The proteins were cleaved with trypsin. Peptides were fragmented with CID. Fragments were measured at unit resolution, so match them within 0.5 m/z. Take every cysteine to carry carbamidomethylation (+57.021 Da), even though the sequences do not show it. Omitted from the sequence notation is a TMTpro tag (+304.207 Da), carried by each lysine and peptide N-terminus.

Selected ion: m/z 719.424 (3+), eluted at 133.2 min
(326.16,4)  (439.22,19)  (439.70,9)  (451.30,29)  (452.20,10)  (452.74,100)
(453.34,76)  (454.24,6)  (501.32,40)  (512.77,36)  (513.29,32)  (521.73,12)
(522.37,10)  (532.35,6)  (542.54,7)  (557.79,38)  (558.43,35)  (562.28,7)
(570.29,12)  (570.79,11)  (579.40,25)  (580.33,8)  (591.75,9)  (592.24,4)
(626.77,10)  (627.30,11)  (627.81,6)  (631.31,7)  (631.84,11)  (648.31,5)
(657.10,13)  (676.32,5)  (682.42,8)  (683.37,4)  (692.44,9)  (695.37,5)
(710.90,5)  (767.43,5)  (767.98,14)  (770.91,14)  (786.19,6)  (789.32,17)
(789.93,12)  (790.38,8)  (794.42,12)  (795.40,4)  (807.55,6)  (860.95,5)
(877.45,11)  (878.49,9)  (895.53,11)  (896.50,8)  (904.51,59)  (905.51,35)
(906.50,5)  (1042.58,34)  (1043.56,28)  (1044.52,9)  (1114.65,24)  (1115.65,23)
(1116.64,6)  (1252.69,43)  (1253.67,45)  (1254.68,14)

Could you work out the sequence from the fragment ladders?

Precursor m/z = 719.424, charge = 3+, neutral mass = 2155.250 Da.

y ions read from the C-terminal end; the starting point is water plus a proton (19.018):
y1 451.30: +432.28 = K(+304.21)
y2 579.40: +128.10 = Q
y3 692.44: +113.04 = L/I
y4 807.55: +115.11 = D
y5 904.51: +96.96 = P
y7 1114.65: +210.14 = a mass that would fit L/I + P
Step from the final y ion to the whole peptide (MH+): 1041.61 = an open gap

The b-ion series, read from the N-terminus, with a start of 1.007 (one proton):
b2 532.35: +531.34 = a mass that would fit A + R, or L/I + N, or Q + V, after taking off the terminal +304.21
b3 695.37: +163.02 = Y
b4 794.42: +99.05 = V
b5 895.53: +101.11 = T
b6 1042.58: +147.05 = F
b8 1252.69: +210.11 = a mass that would fit L/I + P

That gives {531.34}YVTF{210.11}PDLQK; these steps do not settle the rest. L = Leu or Ile.

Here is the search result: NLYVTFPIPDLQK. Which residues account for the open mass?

Gap 531.34 -> (tmtpro)-NL (531.334)
Gap 210.11 -> PI (210.137)
Whole peptide: calculated 2155.254 Da, measured 2155.250.

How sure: high
Peaks accounted for:
451.30	y1
452.20	y1 isotope
452.74	y5++
512.77	b6-H2O++
521.73	b6++
532.35	b2
557.79	y7++
570.29	b7++
579.40	y2
580.33	y2 isotope
627.30	b8++
631.84	y8++
692.44	y3
695.37	b3
789.93	b11++
794.42	b4
795.40	b4 isotope
807.55	y4
877.45	b5-H2O
895.53	b5
896.50	b5 isotope
904.51	y5
905.51	y5 isotope
1042.58	b6
1043.56	b6 isotope
1114.65	y7
1252.69	b8